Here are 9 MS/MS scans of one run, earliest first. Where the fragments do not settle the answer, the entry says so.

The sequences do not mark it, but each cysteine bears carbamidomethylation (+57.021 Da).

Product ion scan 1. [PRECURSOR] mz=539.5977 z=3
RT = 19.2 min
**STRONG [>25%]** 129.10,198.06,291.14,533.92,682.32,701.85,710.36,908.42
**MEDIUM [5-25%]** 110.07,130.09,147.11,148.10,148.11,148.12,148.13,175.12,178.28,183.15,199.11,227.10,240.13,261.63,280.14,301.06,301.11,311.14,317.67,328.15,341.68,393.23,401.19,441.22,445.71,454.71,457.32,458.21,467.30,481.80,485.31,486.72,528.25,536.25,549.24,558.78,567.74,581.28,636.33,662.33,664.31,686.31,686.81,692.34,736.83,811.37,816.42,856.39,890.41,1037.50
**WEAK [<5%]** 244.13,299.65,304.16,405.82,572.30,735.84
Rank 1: NDRYIVNGSHEANK, 75%
What each peak is: 129.10 y1-18; 533.92 prec-17(3+); 662.33 b5; 110.07 imm. H; 549.24 b4; 147.11 y1; 130.09 y1-17; 856.39 y8; 735.84 b13(2+); 244.13 y2-17; 299.65 y5(2+)

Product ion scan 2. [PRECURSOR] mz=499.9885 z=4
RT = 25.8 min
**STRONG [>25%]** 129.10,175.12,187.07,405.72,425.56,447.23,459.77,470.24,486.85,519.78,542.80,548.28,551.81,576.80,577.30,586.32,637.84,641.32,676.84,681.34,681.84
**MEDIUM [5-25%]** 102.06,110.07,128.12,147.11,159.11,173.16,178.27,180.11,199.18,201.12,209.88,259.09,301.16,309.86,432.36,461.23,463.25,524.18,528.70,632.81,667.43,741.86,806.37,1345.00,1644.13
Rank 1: no peptide assigned

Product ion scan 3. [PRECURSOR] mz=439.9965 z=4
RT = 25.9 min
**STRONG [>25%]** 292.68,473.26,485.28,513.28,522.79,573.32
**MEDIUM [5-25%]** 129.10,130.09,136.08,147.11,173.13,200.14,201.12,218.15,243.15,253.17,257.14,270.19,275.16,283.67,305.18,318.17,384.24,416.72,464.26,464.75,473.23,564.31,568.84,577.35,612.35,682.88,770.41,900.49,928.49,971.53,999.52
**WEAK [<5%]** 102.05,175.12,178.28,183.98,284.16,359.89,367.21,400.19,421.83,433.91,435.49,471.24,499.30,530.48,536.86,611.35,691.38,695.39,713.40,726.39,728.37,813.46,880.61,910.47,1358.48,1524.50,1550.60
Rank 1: LRNEVTVLRGENASAK, 99%
What each peak is: 513.28 b4; 573.32 y11(2+); 473.26 y9(2+); 485.28 a4; 522.79 y10(2+); 147.11 y1; 129.10 y1-18; 384.24 b3; 253.17 b2-17; 612.35 b5; 130.09 y1-17; 218.15 y2; 257.14 b4(2+); 201.12 y2-17; 928.49 y9-17; 564.31 y11-18(2+); 770.41 b14(2+); 270.19 b2; 464.75 y9-17(2+); 305.18 y3; 464.26 y9-18(2+); 200.14 y2-18; 416.72 y8(2+); 695.39 b6-18; 400.19 int. RNE; 367.21 b3-17; 691.38 b12(2+); 713.40 b6; 435.49 prec-18(4+); 102.05 imm. E

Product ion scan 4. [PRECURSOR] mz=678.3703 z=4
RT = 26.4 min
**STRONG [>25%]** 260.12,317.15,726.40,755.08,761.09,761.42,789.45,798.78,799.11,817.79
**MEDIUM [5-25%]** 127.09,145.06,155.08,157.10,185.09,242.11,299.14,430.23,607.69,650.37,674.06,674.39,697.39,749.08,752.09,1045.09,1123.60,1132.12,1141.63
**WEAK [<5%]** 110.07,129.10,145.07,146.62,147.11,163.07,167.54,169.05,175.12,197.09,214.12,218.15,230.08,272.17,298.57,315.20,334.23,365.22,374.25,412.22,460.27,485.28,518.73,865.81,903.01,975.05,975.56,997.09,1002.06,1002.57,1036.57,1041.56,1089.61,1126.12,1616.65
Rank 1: not identified

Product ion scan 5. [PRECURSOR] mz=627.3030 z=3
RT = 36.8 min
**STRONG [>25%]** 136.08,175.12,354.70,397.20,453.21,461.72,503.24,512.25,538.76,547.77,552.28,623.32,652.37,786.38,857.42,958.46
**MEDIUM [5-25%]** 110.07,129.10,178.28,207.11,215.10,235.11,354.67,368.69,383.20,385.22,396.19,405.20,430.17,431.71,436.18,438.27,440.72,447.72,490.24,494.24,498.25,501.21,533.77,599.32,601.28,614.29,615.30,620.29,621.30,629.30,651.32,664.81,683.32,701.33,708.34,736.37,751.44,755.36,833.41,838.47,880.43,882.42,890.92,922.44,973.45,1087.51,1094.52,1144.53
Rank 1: no peptide assigned

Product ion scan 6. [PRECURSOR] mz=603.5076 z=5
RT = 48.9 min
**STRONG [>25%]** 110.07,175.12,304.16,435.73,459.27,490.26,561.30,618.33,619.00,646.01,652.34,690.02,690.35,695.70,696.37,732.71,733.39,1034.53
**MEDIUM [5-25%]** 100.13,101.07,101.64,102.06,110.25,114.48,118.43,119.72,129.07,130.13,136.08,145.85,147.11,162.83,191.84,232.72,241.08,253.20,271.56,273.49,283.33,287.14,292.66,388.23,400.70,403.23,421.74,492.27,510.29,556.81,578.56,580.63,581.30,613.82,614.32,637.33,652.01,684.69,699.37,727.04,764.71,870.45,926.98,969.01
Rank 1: unassigned

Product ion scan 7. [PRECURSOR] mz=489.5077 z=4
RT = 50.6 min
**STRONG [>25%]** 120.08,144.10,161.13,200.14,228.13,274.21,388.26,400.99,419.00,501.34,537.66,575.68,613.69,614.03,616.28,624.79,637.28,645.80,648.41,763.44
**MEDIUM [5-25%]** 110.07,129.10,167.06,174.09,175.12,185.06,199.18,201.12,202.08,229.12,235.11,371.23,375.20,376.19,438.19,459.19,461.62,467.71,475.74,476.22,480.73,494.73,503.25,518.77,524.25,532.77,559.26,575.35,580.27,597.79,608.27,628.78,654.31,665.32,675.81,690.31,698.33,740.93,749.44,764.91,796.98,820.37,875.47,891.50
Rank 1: none found

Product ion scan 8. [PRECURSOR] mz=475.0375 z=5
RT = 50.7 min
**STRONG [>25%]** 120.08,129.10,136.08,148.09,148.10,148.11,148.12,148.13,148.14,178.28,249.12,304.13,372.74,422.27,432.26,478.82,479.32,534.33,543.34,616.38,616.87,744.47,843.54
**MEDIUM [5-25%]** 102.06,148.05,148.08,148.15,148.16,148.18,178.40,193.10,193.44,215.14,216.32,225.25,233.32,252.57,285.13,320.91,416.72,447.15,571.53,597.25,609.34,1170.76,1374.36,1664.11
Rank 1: EGYDFHSSSEFEIVKAIKER, 90%
What each peak is: 136.08 imm. Y; 120.08 imm. F; 543.34 y9(2+); 616.38 y5; 534.33 y9-18(2+); 422.27 y7(2+); 616.87 y10(2+); 478.82 y8(2+); 372.74 y6(2+); 432.26 y3; 843.54 y7; 744.47 y6; 102.06 a1; 447.15 b4-18; 285.13 int. FH

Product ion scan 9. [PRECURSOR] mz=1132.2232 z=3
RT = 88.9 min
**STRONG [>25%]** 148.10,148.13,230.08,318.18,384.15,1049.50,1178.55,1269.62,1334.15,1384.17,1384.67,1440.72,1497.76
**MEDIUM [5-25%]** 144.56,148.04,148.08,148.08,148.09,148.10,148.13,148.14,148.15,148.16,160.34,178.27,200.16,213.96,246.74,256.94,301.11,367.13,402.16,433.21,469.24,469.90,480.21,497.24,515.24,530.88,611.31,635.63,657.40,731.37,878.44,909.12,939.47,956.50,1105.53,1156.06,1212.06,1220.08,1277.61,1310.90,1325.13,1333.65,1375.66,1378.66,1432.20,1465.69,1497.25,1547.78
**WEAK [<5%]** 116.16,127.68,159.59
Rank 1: none found

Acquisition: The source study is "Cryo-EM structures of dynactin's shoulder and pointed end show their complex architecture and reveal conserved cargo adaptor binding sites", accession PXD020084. Taxonomy: Homo sapiens. Experimental condition: run type: fraction series; material: purified dynactin complex from brain; treatment: BS3 crosslinking; dose: 1.5 mM BS3; time: 2 hours crosslinking at 4 °C; extract: strong cation exchange crosslink enrichment; fraction: SCX fractions 22-23. enzyme=trypsin. What were the spectra measured on? Orbitrap Fusion Lumos.